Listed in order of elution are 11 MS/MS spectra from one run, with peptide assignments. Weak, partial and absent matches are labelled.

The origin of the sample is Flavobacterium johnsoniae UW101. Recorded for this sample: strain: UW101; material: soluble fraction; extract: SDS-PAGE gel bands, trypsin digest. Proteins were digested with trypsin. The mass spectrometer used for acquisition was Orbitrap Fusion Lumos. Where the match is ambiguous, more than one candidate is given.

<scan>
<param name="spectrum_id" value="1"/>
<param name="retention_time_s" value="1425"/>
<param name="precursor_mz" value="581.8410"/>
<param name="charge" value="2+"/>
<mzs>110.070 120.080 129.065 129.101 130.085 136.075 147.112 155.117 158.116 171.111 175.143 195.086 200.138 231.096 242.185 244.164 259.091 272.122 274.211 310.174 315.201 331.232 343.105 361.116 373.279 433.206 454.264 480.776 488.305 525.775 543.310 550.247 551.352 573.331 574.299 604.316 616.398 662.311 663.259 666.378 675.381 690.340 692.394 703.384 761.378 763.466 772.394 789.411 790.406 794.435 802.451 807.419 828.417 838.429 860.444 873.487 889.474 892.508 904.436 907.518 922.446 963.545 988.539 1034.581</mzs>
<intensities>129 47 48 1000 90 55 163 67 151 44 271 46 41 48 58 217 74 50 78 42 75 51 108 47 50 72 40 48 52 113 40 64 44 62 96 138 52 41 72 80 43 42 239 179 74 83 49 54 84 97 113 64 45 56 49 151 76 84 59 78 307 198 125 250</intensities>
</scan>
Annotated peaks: no assignments
Likeliest peptide: no confident match
Measured neutral mass: 1161.667 Da

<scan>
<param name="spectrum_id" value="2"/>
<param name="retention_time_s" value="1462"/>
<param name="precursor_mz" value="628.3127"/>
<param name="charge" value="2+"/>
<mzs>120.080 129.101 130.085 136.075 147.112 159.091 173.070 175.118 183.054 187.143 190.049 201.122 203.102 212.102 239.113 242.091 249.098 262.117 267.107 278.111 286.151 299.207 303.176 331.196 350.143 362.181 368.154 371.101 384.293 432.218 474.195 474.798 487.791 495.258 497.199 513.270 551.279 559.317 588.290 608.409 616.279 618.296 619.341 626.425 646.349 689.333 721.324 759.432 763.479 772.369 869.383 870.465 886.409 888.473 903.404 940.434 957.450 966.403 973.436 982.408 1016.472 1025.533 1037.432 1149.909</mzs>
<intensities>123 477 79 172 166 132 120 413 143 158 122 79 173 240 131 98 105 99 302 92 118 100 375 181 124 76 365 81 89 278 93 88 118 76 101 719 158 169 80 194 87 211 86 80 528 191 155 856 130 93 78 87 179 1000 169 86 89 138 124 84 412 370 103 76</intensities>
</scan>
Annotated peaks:
m/z 175.118: y1 +R
m/z 559.317: y4 +QE[Methyl]L
m/z 646.349: y5 +S
m/z 759.432: y6 +L
m/z 888.473: y7 +E
m/z 1025.533: y8 +H
m/z 513.270: y8++
m/z 368.154: b3 +TEH
m/z 497.199: b4 +E
m/z 870.465: y7-H2O
m/z 350.143: b3-H2O
m/z 203.102: a2
Likeliest peptide: TEHELSQE[Methyl]LR (strong, 85%) / anything else (very weak, 15%)
Modifications: methylation on E8 | Elemental formula: C52H86N16O20 | Calculated mass: 1254.6204 Da | Mass error: -7.6 ppm | Measured neutral mass: 1254.611 Da | Order not shown by the fragments: T1-E2, Q7-L9

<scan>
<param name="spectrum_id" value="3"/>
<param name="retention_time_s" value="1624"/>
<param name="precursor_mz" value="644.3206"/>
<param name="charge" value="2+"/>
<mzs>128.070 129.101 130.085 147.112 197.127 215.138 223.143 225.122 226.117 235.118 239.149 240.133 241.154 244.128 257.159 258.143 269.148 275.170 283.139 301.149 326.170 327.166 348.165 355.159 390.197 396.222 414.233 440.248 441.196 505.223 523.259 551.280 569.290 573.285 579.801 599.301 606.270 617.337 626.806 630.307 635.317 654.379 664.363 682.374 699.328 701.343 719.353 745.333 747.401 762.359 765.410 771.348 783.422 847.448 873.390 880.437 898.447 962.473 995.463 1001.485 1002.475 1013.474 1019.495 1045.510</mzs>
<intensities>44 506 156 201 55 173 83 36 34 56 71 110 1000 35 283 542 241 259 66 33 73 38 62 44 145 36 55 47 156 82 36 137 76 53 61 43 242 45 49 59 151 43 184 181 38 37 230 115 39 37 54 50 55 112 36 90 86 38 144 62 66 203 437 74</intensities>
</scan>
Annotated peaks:
m/z 147.112: y1 +K
m/z 275.170: y2 +Q
m/z 390.197: y3 +D
m/z 505.223: y4 +D
m/z 606.270: y5 +T
m/z 719.353: y6 +L
m/z 847.448: y7 +K
m/z 962.473: y8 +D
m/z 1019.495: y9 +G
m/z 269.148: b2 +[Delta:H(2)C(2)]-EL
m/z 326.170: b3 +G
m/z 441.196: b4 +D
m/z 569.290: b5 +K
m/z 682.374: b6 +L
m/z 783.422: b7 +T
m/z 898.447: b8 +D
m/z 1013.474: b9 +D
m/z 129.101: y1-H2O
m/z 130.085: y1-NH3
m/z 257.159: y2-H2O
m/z 258.143: y2-NH3
m/z 701.343: y6-H2O
m/z 1001.485: y9-H2O
m/z 1002.475: y9-NH3
m/z 551.280: b5-H2O
m/z 664.363: b6-H2O
m/z 765.410: b7-H2O
m/z 880.437: b8-H2O
m/z 995.463: b9-H2O
m/z 128.070: a1
m/z 241.154: a2
m/z 654.379: a6
m/z 635.317: precursor-H2O++
m/z 197.127: internal LT-H2O
m/z 215.138: internal LT
m/z 244.128: internal DK
m/z 301.149: internal GDK
m/z 414.233: internal LGDK
Likeliest peptide: [Delta:H(2)C(2)]-ELGDKLTDDQK (moderate, 70%) / anything else (very weak, 30%)
Measured neutral mass: 1286.627 Da

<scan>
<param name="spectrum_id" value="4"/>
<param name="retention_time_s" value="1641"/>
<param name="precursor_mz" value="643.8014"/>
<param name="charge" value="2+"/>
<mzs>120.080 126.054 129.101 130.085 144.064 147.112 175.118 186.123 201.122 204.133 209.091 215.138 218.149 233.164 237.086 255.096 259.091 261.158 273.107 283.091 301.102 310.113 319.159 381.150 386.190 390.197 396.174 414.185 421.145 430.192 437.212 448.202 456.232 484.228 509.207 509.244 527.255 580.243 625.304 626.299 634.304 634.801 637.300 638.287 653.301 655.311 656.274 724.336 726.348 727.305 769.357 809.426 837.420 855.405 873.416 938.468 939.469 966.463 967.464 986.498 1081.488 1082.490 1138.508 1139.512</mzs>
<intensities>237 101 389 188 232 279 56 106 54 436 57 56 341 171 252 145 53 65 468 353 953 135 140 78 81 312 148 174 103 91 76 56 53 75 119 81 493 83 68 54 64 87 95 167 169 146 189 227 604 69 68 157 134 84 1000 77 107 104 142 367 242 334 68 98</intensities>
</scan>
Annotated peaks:
m/z 147.112: y1 +K
m/z 218.149: y2 +A
m/z 390.197: y4 +GD
m/z 527.255: y5 +H
m/z 655.311: y6 +Q
m/z 726.348: y7 +A
m/z 873.416: y8 +F
m/z 437.212: y8++
m/z 986.498: y9 +I
m/z 301.102: b2 +[Acetyl]-EE
m/z 414.185: b3 +I
m/z 129.101: y1-H2O
m/z 130.085: y1-NH3
m/z 201.122: y2-NH3
m/z 509.244: y5-H2O
m/z 637.300: y6-H2O
m/z 638.287: y6-NH3
m/z 855.405: y8-H2O
m/z 283.091: b2-H2O
m/z 396.174: b3-H2O
m/z 144.064: a1
m/z 273.107: a2
m/z 386.190: a3
m/z 634.801: precursor-H2O++
m/z 233.164: internal IF-CO
m/z 261.158: internal IF
m/z 310.113: internal HGD
m/z 381.150: internal HGDA
m/z 484.228: internal FAQH
m/z 120.080: Imm-F
Likeliest peptide: [Acetyl]-EEIFAQHGDAK (strong, 85%) / anything else (very weak, 15%)
Modifications: acetylation on the N-terminus | Elemental formula: C56H83N15O20 | Calculated mass: 1285.5939 Da | Mass error: -4.4 ppm | Measured neutral mass: 1285.588 Da | Order not shown by the fragments: E1-E2, G8-D9

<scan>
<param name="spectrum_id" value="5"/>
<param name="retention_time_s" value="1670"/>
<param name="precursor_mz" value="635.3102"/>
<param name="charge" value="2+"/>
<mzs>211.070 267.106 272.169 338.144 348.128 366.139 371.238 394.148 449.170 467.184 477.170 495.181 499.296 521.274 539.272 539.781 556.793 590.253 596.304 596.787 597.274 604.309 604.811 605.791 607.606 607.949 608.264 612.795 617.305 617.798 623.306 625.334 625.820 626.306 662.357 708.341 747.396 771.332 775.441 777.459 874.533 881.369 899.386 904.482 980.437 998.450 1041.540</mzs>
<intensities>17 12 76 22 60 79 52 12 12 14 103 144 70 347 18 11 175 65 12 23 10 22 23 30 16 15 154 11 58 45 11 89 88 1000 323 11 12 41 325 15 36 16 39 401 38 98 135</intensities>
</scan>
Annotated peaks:
m/z 272.169: y2 +PR
m/z 371.238: y3 +V
m/z 499.296: y4 +Q
m/z 662.357: y5 +Y
m/z 775.441: y6 +I
m/z 904.482: y7 +E
m/z 1041.540: y8 +H
m/z 521.274: y8++
m/z 556.793: y9++ +A
m/z 366.139: b3 +[Acetyl]-DAH
m/z 495.181: b4 +E
m/z 608.264: b5 +I
m/z 771.332: b6 +Y
m/z 899.386: b7 +Q
m/z 998.450: b8 +V
m/z 211.070: b2-H2O
m/z 348.128: b3-H2O
m/z 477.170: b4-H2O
m/z 590.253: b5-H2O
m/z 881.369: b7-H2O
m/z 980.437: b8-H2O
m/z 338.144: a3
m/z 467.184: a4
m/z 626.306: precursor-H2O++
m/z 267.106: internal HE
Likeliest peptide: [Acetyl]-DAHEIYQVPR (moderate, 75%) / anything else (very weak, 25%)
Measured neutral mass: 1268.606 Da

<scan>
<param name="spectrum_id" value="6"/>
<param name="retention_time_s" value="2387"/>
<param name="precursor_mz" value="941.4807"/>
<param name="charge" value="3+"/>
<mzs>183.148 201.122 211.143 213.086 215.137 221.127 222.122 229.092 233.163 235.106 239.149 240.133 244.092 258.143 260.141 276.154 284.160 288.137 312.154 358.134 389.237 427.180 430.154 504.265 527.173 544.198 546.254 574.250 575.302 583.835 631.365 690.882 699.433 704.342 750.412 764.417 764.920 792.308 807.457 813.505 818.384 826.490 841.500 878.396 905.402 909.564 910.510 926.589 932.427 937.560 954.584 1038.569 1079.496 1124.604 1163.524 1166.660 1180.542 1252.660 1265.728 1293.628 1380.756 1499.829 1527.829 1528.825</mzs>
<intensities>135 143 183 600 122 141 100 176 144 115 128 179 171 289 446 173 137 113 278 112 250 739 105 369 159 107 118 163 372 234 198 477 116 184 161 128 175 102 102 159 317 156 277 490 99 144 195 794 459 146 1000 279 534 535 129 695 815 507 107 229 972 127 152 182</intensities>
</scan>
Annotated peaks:
m/z 276.154: y2 +EK
m/z 389.237: y3 +L
m/z 504.265: y4 +D
m/z 575.302: y5 +A
m/z 704.342: y6 +E
m/z 818.384: y7 +N
m/z 932.427: y8 +N
m/z 1079.496: y9 +F
m/z 1180.542: y10 +T
m/z 1293.628: y11 +I
m/z 631.365: b5
m/z 841.500: b7 +PL
m/z 954.584: b8 +L
m/z 1166.660: b10 +PD
m/z 583.835: b10++
m/z 1265.728: b11 +V
m/z 1380.756: b12 +D
m/z 690.882: b12++
m/z 1527.829: b13 +F
m/z 764.417: b13++
m/z 258.143: y2-H2O
m/z 1163.524: y10-NH3
m/z 239.149: b2-H2O
m/z 240.133: b2-NH3
m/z 937.560: b8-NH3
m/z 813.505: a7
m/z 926.589: a8
m/z 1499.829: a13
m/z 183.148: internal PL-CO
m/z 211.143: internal PL
m/z 213.086: internal PD
m/z 215.137: internal IT
m/z 229.092: internal NN
m/z 244.092: internal NE
m/z 312.154: internal PDV
m/z 358.134: internal NNE
m/z 427.180: internal PDVD
m/z 430.154: internal NEAD
m/z 574.250: internal PDVDF
m/z 764.920: b13++ isotope
m/z 1528.825: b13 isotope
Likeliest peptide: KQAFRPLLPDVDFITFNNEADLEK selected as M+2 (strong, 90%)
Modifications: none | Elemental formula: C129H198N32O39 | Calculated mass: 2819.4494 Da | Measured neutral mass: 2821.420 Da (M+2 peak) | Order not shown by the fragments: K1-R5, P6-L7, P9-D10, E23-K24

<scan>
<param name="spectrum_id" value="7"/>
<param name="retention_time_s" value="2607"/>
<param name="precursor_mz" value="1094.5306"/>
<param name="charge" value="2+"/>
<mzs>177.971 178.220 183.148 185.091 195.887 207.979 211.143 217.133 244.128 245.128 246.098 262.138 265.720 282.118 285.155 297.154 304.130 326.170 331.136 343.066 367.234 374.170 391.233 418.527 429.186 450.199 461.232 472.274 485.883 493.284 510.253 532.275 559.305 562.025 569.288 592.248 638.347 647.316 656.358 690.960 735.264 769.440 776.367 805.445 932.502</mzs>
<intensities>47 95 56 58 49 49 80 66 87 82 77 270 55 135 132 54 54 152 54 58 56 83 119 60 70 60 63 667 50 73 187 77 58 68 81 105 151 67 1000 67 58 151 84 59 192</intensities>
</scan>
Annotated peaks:
m/z 262.138: y2 +DK
m/z 461.232: y4 +AQ
m/z 282.118: b3 +GSH
m/z 429.186: b4 +F
m/z 592.248: b5 +Y
m/z 776.367: b7 +LA
m/z 244.128: y2-H2O
Likeliest peptide: GSHFYLAFYWAQALAAQDK selected as M+1 (strong, 85%) / anything else (very weak, 15%)
Modifications: none | Elemental formula: C105H143N25O27 | Calculated mass: 2186.0585 Da | Measured neutral mass: 2187.047 Da (M+1 peak) | Order not shown by the fragments: G1-H3, L6-A7, F8-A15, A16-Q17, D18-K19

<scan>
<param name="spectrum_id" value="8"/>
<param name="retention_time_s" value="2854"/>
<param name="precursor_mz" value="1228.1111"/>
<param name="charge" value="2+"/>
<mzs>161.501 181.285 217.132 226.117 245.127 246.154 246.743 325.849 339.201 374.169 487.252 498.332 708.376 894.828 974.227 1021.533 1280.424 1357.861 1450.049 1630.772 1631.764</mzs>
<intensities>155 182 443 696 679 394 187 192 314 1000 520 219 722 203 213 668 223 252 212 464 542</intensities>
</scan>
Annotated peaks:
m/z 246.154: y2 +AR
m/z 708.376: y6
m/z 1021.533: y9 +ALE
m/z 1630.772: y14
m/z 245.127: b2 +[Delta:H(2)C(2)]-AF
m/z 374.169: b3 +E
m/z 487.252: b4 +L
m/z 217.132: a2
m/z 226.117: internal PQ
m/z 339.201: internal LPQ
m/z 1631.764: y14 isotope
Likeliest peptide: [Delta:H(2)C(2)]-AFELPQLPYAYDALEPHIDAR (very weak, 35%) / anything else (moderate, 65%)
Measured neutral mass: 2454.208 Da

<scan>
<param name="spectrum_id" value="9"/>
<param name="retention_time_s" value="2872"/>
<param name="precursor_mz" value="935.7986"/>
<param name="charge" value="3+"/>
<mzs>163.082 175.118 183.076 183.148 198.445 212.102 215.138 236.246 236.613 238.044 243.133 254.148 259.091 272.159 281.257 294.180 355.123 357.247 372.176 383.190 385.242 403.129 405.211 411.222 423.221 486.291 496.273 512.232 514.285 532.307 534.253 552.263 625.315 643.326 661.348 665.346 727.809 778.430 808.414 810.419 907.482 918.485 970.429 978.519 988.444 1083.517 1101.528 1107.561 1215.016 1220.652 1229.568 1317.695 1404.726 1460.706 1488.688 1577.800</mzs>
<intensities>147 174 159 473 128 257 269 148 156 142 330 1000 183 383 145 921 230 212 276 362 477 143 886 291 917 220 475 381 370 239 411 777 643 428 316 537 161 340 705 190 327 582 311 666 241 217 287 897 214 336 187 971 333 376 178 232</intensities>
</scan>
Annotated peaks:
m/z 175.118: y1 +R
m/z 532.307: y4 +E[Methyl]IT
m/z 661.348: y5 +E
m/z 808.414: y6 +F
m/z 907.482: y7 +V
m/z 978.519: y8 +A
m/z 1107.561: y9 +E
m/z 1220.652: y10 +I
m/z 1317.695: y11 +P
m/z 1404.726: y12 +S
m/z 988.444: b10
m/z 1101.528: b11 +L
m/z 1488.688: b15
m/z 183.076: b2-H2O
m/z 355.123: b4-H2O
m/z 970.429: b10-H2O
m/z 1083.517: b11-H2O
m/z 1460.706: a15
m/z 411.222: internal PIEA
Likeliest peptide: EAGDYGRPAALQTASPIEAVFEE[Methyl]ITR (moderate, 80%) / EAGDYGRPAALQTASPIEAVFE[Methyl]EITR (very weak, 5%) / anything else (very weak, 15%)
The fragments leave the site open.
Measured neutral mass: 2804.374 Da

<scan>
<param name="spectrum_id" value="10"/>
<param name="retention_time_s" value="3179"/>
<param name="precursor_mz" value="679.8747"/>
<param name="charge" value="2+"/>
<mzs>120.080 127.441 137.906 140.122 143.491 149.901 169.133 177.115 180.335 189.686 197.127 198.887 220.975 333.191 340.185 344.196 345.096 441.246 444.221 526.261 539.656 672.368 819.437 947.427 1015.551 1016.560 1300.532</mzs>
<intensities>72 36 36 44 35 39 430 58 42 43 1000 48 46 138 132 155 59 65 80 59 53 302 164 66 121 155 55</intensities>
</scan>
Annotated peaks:
m/z 333.191: y2 +WK
m/z 672.368: y5 +PLE
m/z 819.437: y6 +F
m/z 1015.551: y8 +PV
m/z 197.127: b2 +[Delta:H(2)C(2)]-LG
m/z 344.196: b3 +F
m/z 441.246: b4 +P
m/z 444.221: y3-H2O
m/z 169.133: a2
m/z 340.185: internal PLE
m/z 526.261: internal PLEW
m/z 120.080: Imm-F
Likeliest peptide: [Delta:H(2)C(2)]-LGFPVFPLEWK (strong, 90%)
Modifications: an acetaldehyde adduct on the N-terminus | Calculated mass: 1357.7434 Da | Mass error: -6.3 ppm | Measured neutral mass: 1357.735 Da | Order not shown by the fragments: L1-G2, P7-E9, W10-K11

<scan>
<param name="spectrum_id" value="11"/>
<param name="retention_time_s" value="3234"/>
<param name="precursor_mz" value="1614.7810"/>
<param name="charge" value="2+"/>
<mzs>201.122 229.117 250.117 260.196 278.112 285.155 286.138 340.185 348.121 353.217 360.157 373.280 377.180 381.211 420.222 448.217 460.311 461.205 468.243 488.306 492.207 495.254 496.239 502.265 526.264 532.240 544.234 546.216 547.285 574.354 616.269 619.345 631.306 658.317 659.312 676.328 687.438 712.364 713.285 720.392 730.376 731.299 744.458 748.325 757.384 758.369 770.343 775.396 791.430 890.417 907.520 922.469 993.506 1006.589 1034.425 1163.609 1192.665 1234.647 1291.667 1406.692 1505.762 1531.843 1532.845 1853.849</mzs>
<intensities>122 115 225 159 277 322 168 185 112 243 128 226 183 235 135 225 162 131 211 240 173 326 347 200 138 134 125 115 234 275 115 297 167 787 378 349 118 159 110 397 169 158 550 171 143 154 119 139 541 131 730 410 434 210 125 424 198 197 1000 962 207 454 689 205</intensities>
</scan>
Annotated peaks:
m/z 260.196: y2 +IK
m/z 373.280: y3 +L
m/z 488.306: y4 +D
m/z 619.345: y5 +M
m/z 720.392: y6 +T
m/z 791.430: y7 +A
m/z 922.469: y8 +M
m/z 993.506: y9 +A
m/z 1163.609: y11 +GL
m/z 1234.647: y12 +A
m/z 1291.667: y13 +G
m/z 1406.692: y14 +N[Deamidated]
m/z 1505.762: y15 +V
m/z 1853.849: y18 +GC[Carbamidomethyl]M
m/z 229.117: b2 +EV
m/z 286.138: b3 +G
m/z 676.328: b6 +LNY
m/z 775.396: b7 +V
m/z 890.417: b8 +D
m/z 381.211: b4-H2O
m/z 495.254: b5-H2O
m/z 496.239: b5-NH3
m/z 658.317: b6-H2O
m/z 757.384: b7-H2O
m/z 758.369: b7-NH3
m/z 201.122: a2
m/z 250.117: internal NY-CO
m/z 278.112: internal NY
m/z 285.155: internal GLN
m/z 348.121: internal TMD
m/z 360.157: internal MDL
m/z 377.180: internal NYV
m/z 448.217: internal GLNY
m/z 461.205: internal TMDL
m/z 492.207: internal NYVD
Likeliest peptide: EVGLNYVDLDGTVGC[Carbamidomethyl]MVN[Deamidated]GAGLAMATMDLIK (strong, 90%)
Modifications: carbamidomethylation on C15 and deamidation on N18 | Elemental formula: C137H226N34O47S4 | Calculated mass: 3227.5222 Da | Mass error: +7.8 ppm | Measured neutral mass: 3227.547 Da | Order not shown by the fragments: E1-V2, L4-Y6, L9-V13, G14-M16, G21-L22, I30-K31